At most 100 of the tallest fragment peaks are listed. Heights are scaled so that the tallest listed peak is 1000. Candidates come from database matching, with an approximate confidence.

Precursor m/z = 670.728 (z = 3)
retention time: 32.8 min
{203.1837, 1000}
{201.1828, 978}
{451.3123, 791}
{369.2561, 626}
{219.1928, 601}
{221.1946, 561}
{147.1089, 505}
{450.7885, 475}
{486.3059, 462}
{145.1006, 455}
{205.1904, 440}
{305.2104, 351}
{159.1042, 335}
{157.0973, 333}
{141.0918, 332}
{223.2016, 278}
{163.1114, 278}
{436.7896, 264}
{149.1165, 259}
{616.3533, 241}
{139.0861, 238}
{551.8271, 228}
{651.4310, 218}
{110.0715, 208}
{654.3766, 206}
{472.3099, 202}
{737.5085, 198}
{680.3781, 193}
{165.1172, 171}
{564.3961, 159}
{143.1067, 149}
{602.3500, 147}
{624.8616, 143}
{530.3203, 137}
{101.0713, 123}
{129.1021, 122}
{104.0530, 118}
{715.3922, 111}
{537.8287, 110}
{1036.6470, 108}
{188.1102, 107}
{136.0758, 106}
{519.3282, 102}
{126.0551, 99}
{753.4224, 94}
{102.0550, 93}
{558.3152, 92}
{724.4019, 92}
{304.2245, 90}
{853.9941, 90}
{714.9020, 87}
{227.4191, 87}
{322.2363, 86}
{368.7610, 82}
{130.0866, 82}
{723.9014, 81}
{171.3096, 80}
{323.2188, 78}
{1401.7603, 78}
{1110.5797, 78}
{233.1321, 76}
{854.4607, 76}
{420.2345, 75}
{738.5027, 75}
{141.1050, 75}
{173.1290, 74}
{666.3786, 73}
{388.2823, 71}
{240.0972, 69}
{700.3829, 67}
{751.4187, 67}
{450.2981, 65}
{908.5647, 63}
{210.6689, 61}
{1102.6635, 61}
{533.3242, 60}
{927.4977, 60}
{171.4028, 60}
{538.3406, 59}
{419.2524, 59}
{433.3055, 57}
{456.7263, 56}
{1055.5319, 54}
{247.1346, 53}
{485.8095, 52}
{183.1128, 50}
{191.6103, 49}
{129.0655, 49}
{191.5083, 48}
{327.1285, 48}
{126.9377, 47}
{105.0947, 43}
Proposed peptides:
#1 [+304.2054]-K[+304.2054]YAMEQSIK[+304.2054] - firm, 99%
Mods: an iTRAQ 8-plex tag on the N-terminus, an iTRAQ 8-plex tag on K1 and an iTRAQ 8-plex tag on K9; Chemical formula: C69[13C]21H152N21[15N]3O24S; Monoisotopic mass: 2009.1748 Da; Bonds covered: 8 of 8; Neutral mass: 2009.162 Da; Order not shown by the fragments: none
What each peak is:
ion	m/z
imm. Q	101.0713
imm. E	102.0550
imm. M	104.0530
imm. Y	136.0758
cleaved tag	305.2104
b1++	369.2561
y1-H2O	433.3055
b2++	450.7885
y1	451.3123
b3++	486.3059
b4++	551.8271
y2	564.3961
b5++	616.3533
y3	651.4310
b6++	680.3781
b7-H2O++	714.9020
b7-NH3++	715.3922
b7++	723.9014
b7++ M+1	724.4019
b1	737.5085
b4	1102.6635

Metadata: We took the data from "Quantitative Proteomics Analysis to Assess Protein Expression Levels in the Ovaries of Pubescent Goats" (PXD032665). In terms of species, the sample is from Capra hircus. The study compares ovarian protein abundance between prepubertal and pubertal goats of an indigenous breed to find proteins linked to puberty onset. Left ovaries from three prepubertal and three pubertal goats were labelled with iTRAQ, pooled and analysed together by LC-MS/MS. Recorded for this sample: strain: Anhui white goat; material: ovary; itraq mix: prepubertal and pubertal ovaries. The protein sample was treated with trypsin for digestion. Note that the instrument was Q Exactive HF.